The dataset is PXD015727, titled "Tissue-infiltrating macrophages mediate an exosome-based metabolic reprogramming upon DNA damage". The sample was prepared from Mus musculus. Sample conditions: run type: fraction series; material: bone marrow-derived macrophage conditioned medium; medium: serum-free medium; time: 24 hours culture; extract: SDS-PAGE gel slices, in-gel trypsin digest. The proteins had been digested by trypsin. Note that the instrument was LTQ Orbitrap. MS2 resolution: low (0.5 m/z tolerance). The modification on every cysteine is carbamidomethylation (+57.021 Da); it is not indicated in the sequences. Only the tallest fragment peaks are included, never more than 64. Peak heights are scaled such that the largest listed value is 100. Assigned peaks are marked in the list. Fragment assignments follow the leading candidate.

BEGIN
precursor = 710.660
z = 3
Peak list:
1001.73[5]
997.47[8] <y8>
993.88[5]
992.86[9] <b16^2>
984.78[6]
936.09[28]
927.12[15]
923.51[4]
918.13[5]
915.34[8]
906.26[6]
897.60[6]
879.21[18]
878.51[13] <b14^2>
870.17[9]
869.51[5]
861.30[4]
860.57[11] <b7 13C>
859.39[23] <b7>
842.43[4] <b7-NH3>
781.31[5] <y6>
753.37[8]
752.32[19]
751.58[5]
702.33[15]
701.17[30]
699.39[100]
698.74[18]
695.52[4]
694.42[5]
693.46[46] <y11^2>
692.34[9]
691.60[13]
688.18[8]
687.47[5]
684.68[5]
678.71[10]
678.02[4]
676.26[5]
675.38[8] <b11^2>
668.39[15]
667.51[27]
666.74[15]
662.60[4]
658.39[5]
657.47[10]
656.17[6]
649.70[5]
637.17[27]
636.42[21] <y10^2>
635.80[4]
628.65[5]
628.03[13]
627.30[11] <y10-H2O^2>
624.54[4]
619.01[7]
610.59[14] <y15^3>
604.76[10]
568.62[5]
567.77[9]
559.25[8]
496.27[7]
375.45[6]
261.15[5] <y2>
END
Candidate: WDSNKIDHHTDKYDNNK
Estimated probability: 99%
Molecular formula: C91H132N28O32
Bond coverage: 8 of 16
From protein: Coagulation factor XIII A chain (F13a1, Q8BH61)
Residues: 58-74
Protein's organism: Mus musculus
Observed mass: 2128.958 Da
Stretches of unproven order: W1-D2, S3-I6, T10-D11, K12-D14